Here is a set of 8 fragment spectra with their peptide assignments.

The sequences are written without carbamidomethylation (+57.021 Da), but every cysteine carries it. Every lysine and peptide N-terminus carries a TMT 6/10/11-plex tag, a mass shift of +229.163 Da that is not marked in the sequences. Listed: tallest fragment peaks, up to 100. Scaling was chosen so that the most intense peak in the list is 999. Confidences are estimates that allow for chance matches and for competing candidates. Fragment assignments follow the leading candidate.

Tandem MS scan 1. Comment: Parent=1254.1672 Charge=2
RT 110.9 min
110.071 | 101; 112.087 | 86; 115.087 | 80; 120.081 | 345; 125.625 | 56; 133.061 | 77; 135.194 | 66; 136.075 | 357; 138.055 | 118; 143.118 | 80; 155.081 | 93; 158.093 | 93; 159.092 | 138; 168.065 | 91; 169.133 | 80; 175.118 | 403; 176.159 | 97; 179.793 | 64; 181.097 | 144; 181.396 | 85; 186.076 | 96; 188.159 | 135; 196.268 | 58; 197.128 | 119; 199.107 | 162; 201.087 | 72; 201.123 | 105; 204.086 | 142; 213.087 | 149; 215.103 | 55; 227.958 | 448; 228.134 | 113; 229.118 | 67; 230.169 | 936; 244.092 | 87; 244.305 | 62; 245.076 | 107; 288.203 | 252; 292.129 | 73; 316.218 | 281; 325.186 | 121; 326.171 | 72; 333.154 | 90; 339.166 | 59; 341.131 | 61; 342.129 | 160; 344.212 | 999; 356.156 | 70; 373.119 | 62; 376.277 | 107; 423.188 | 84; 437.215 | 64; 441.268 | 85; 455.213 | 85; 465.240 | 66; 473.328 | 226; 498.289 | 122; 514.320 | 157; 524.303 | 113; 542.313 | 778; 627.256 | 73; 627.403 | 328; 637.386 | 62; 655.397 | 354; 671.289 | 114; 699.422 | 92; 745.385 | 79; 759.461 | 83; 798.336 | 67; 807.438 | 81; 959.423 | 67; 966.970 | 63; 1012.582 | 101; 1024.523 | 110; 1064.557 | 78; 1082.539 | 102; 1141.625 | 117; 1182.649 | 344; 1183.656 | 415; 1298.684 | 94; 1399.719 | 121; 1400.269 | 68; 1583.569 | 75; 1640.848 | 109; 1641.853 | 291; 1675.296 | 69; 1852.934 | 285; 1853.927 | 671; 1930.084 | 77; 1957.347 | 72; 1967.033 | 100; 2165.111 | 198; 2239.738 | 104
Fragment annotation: 175.12 [y1] | 288.20 [y2] | 807.44 [y7] | 1182.65 [y10] | 1640.85 [y14] | 1852.93 [y16] | 344.21 [b1] | 441.27 [b2] | 542.31 [b3] | 655.40 [b4] | 158.09 [y1-NH3] | 524.30 [b3-H2O] | 637.39 [b4-H2O] | 316.22 [a1] | 514.32 [a3] | 627.40 [a4] | 228.13 [VGA internal] | 292.13 [GAY internal] | 326.17 [IPD internal] | 342.13 [PDE internal] | 455.21 [IPDE internal] | 671.29 [PDELTD internal] | 112.09 [imm. R-NH3] | 136.08 [imm. Y] | 230.17 [intact tag] | 1183.66 [y10 isotope]
Rank 1: NPTIPDELTDYIVGAYVELR
Posterior probability: 0.90
Mods: only the fixed ones | Calculated mass: 2506.3158 Da | Precursor mass error: +1.6 ppm | Explained intensity: 48% | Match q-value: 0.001 | Protein match: DNA replication licensing factor Mcm7 (Mcm7, Q9XYU0) | Taxon: Drosophila melanogaster | Order not shown by the fragments: P5-D6, E7-D10, Y11-V13, G14-E18

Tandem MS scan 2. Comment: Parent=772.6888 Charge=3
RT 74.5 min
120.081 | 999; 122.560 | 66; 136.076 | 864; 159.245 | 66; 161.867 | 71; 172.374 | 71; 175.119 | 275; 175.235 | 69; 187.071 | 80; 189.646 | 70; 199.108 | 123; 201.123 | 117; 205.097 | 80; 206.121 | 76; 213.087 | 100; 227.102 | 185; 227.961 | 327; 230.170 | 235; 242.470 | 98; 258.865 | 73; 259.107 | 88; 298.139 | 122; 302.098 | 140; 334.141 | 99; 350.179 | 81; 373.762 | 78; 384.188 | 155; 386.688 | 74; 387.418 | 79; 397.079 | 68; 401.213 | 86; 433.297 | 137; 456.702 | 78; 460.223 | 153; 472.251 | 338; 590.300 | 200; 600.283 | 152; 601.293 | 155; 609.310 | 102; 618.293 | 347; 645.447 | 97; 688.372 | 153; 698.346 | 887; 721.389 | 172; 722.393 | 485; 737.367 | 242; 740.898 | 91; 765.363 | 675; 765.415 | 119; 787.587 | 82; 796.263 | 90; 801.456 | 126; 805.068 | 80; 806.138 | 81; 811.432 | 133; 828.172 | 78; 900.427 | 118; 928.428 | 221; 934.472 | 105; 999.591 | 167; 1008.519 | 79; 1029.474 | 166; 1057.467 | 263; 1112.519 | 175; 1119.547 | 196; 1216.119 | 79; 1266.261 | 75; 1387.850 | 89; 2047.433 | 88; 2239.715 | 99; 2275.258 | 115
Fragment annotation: 175.12 [y1] | 401.21 [y3] | 472.25 [y4] | 601.29 [y5] | 698.35 [y6] | 811.43 [y7] | 1112.52 [y10] | 460.22 [b2] | 618.29 [b4] | 765.36 [b5] | 928.43 [b6] | 1057.47 [b7] | 384.19 [y3-NH3] | 600.28 [b4-H2O] | 590.30 [a4] | 737.37 [a5] | 900.43 [a6] | 1029.47 [a7] | 187.07 [GE internal] | 199.11 [PE-CO internal] | 205.10 [FG internal] | 227.10 [PE internal] | 298.14 [PEA internal] | 302.10 [GED internal] | 334.14 [EFG internal] | 120.08 [imm. F] | 136.08 [imm. Y] | 230.17 [intact tag]
Rank 1: DDGTFYEFGEDIPEAPER
Posterior probability: 0.99
Mods: only the fixed ones | Calculated mass: 2315.0433 Da | Precursor mass error: +0.6 ppm | Explained intensity: 62% | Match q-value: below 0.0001 | Protein match: Asparagine--tRNA ligase, cytoplasmic (AsnRS, Q9V434) | Taxon: Drosophila melanogaster | Order not shown by the fragments: D1-D2, G3-T4, G9-D11, P16-E17

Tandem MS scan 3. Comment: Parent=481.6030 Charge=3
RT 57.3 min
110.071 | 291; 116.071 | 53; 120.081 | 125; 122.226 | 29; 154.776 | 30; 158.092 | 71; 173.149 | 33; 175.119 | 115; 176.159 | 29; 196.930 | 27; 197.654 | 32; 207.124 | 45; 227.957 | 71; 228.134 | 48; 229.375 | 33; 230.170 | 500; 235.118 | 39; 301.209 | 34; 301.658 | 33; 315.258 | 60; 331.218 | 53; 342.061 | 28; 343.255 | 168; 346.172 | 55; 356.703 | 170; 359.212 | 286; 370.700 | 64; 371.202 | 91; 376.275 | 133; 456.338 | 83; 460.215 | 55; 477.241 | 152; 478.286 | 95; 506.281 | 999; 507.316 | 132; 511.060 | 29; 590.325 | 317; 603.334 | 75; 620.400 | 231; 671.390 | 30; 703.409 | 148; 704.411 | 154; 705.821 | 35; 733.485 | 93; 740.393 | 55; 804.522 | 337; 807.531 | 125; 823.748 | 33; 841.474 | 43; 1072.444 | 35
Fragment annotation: 175.12 [y1] | 477.24 [y4] | 590.33 [y5] | 703.41 [y6] | 359.21 [b1] | 506.28 [b2] | 603.33 [b3] | 740.39 [b4] | 370.70 [b4++] | 158.09 [y1-NH3] | 346.17 [y3-NH3] | 460.22 [y4-NH3] | 331.22 [a1] | 478.29 [a2] | 207.12 [PH-CO internal] | 228.13 [LN internal] | 235.12 [PH internal] | 110.07 [imm. H] | 120.08 [imm. F] | 230.17 [intact tag]
Rank 1: EFPHILNSTR
Posterior probability: 0.99
Mods: only the fixed ones | Calculated mass: 1441.7881 Da | Precursor mass error: -0.6 ppm | Explained intensity: 60% | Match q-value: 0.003 | Protein match: (S)-3-amino-2-methylpropionate transaminase (Gabat, Q8MYV0) | Taxon: Drosophila melanogaster | Order not shown by the fragments: N7-T9

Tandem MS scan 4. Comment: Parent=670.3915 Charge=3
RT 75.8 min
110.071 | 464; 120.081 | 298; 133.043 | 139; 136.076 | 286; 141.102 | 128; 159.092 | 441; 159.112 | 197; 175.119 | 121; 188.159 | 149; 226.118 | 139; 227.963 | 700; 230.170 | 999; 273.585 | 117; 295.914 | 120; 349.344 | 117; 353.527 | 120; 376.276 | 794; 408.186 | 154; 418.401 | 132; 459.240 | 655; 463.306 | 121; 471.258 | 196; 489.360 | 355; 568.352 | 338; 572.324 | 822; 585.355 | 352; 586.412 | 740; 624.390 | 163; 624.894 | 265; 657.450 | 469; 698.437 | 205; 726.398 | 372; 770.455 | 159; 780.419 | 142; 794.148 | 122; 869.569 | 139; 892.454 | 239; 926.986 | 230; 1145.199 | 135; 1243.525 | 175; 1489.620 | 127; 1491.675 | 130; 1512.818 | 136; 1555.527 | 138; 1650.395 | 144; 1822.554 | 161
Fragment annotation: 376.28 [y1] | 489.36 [y2] | 586.41 [y3] | 657.45 [y4] | 459.24 [b2] | 572.32 [b3] | 726.40 [b5] | 159.09 [imm. W] | 230.17 [intact tag]
Rank 1: NDIPGWQAQLAPLK
Posterior probability: 0.99
Mods: only the fixed ones | Calculated mass: 2008.1511 Da | Precursor mass error: +0.8 ppm | Explained intensity: 44% | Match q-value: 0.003 | Protein match: Structural maintenance of chromosomes protein (glu, Q9U6I2) | Taxon: Drosophila melanogaster | Order not shown by the fragments: N1-D2, P4-G5, W6-L10

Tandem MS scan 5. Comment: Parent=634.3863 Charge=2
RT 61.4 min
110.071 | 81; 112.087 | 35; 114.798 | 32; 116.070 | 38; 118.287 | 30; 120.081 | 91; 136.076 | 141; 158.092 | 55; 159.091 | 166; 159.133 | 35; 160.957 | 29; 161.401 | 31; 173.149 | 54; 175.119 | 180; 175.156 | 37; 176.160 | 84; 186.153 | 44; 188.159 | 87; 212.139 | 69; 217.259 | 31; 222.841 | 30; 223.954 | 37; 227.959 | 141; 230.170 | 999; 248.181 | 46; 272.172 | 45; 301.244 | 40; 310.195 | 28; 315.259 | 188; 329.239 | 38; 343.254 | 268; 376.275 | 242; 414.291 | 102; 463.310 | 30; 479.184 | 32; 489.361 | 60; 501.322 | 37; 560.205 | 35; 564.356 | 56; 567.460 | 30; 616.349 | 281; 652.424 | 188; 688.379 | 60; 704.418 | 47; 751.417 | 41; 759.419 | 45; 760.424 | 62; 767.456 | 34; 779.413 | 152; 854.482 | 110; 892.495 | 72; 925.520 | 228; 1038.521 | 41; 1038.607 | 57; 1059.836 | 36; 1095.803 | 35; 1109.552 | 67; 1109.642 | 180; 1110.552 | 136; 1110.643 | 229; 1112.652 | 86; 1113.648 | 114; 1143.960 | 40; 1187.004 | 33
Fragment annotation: 376.28 [y1] | 489.36 [y2] | 652.42 [y3] | 767.46 [y4] | 854.48 [y5] | 925.52 [y6] | 343.25 [b1] | 414.29 [b2] | 501.32 [b3] | 616.35 [b4] | 779.41 [b5] | 892.50 [b6] | 315.26 [a1] | 751.42 [a5] | 136.08 [imm. Y] | 230.17 [intact tag]
Rank 1: IASDYLK
Posterior probability: 0.99
Mods: only the fixed ones | Calculated mass: 1266.7589 Da | Precursor mass error: -0.7 ppm | Explained intensity: 51% | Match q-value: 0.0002 | Protein match: Small ribosomal subunit protein eS1 (RpS3A, P55830) | Taxon: Drosophila melanogaster | Order not shown by the fragments: none

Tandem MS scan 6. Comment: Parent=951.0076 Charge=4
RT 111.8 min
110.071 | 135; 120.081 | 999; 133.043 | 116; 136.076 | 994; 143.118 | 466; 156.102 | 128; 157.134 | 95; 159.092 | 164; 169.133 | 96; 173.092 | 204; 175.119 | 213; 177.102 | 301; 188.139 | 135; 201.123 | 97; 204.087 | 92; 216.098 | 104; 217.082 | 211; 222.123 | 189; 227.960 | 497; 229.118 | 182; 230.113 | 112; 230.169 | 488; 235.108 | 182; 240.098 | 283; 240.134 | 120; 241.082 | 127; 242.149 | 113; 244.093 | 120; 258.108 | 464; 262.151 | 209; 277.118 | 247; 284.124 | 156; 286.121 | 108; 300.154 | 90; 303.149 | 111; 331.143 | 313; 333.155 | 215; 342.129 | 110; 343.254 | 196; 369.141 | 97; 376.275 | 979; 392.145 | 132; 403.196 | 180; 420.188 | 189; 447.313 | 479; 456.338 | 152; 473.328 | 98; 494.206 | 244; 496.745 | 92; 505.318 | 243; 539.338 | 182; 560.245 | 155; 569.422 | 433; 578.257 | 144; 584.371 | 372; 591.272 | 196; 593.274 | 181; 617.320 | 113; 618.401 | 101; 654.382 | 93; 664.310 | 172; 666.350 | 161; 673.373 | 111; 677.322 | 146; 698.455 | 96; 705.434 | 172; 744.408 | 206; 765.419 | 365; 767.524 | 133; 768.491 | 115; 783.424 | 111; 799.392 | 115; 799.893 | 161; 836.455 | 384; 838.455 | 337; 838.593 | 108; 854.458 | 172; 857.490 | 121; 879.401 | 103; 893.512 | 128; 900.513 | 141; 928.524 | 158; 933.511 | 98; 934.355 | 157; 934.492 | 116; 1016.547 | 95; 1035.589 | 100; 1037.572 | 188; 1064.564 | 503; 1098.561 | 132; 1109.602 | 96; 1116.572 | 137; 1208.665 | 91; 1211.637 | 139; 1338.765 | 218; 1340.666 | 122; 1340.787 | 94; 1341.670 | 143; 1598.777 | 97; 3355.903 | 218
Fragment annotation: 175.12 [y1] | 617.32 [y5] | 900.51 [y8] | 1338.77 [y12] | 1064.56 [y19++] | 343.25 [b1] | 673.37 [b4] | 744.41 [b5] | 857.49 [b6] | 1116.57 [b9] | 1098.56 [b9-H2O] | 120.08 [imm. F] | 136.08 [imm. Y] | 230.17 [intact tag]
Rank 1: LNSEAIDGSYVVPVENFTNLAPILDIAVVDLDR
Posterior probability: 0.90
Mods: only the fixed ones | Calculated mass: 3800.0087 Da | Precursor mass error: -1.9 ppm | Explained intensity: 22% | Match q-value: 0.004 | Protein match: DNA damage-binding protein 1 (pic, Q9XYZ5) | Taxon: Drosophila melanogaster | Order not shown by the fragments: N2-E4, D7-S9, Y10-V14, E15-A21, P22-D25, I26-V28, V29-D32

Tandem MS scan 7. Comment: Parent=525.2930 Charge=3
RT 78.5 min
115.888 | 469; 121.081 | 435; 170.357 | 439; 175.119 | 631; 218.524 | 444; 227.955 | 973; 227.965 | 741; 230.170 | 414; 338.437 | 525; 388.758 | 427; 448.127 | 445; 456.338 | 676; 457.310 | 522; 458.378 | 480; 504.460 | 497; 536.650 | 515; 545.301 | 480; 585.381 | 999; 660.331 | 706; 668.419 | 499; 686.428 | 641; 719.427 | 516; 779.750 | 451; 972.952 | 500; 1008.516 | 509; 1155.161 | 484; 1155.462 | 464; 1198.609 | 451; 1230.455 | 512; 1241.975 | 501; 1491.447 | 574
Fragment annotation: 175.12 [y1] | 545.30 [y4] | 660.33 [y5] | 456.34 [b2] | 585.38 [b3] | 686.43 [b4] | 668.42 [b4-H2O] | 230.17 [intact tag]
Rank 1: ILETVEDIQER
Posterior probability: 0.99
Mods: only the fixed ones | Calculated mass: 1572.8562 Da | Precursor mass error: +0.6 ppm | Explained intensity: 30% | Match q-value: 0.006 | Protein match: Spectrin alpha chain (alpha-Spec, P13395) | Taxon: Drosophila melanogaster | Order not shown by the fragments: I1-L2, V5-E6, I8-E10

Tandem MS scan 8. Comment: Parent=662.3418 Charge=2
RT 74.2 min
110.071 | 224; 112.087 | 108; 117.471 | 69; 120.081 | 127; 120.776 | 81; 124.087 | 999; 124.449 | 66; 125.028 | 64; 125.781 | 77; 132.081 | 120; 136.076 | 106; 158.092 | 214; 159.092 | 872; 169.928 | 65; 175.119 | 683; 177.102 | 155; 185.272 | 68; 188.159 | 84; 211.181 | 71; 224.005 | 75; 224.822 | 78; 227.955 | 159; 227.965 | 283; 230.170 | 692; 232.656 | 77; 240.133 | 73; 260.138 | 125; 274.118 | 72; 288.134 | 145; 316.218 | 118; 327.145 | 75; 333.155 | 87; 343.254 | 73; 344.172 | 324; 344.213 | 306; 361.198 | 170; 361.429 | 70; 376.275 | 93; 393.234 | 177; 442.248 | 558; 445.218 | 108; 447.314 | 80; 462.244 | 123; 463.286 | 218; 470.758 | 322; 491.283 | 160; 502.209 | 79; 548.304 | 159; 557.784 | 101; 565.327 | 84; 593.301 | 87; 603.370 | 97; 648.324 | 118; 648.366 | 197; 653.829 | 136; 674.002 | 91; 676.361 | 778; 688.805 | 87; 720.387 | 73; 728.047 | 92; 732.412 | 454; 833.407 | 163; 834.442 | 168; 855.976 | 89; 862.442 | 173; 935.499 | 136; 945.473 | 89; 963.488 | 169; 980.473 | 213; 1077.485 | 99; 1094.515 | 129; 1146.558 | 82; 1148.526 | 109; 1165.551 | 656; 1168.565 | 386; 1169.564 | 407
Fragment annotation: 175.12 [y1] | 361.20 [y2] | 462.24 [y3] | 648.32 [y4] | 833.41 [y6] | 980.47 [y7] | 344.21 [b1] | 491.28 [b2] | 548.30 [b3] | 676.36 [b4] | 862.44 [b5] | 963.49 [b6] | 158.09 [y1-NH3] | 344.17 [y2-NH3] | 445.22 [y3-NH3] | 945.47 [b6-H2O] | 316.22 [a1] | 463.29 [a2] | 648.37 [a4] | 834.44 [a5] | 935.50 [a6] | 653.83 [prec-NH3++] | 333.16 [FGQ internal] | 112.09 [imm. R-NH3] | 120.08 [imm. F] | 159.09 [imm. W] | 230.17 [intact tag]
Rank 1: NFGQWTWR
Posterior probability: 0.99
Mods: only the fixed ones | Calculated mass: 1322.6723 Da | Precursor mass error: -2.5 ppm | Explained intensity: 46% | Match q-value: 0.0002 | Order not shown by the fragments: none

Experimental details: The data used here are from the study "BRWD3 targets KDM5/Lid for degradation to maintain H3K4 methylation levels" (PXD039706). Source organism: Drosophila melanogaster. Sample details: material: embryos; time: 18-24 h after egg laying; extract: anti-HA immunoprecipitation; mixed conditions: BRWD3-HA IP and Oregon-R control IP, 3 replicates each. The digest was prepared with trypsin. Tandem mass spectra were obtained on Orbitrap Fusion by means of HCD fragmentation.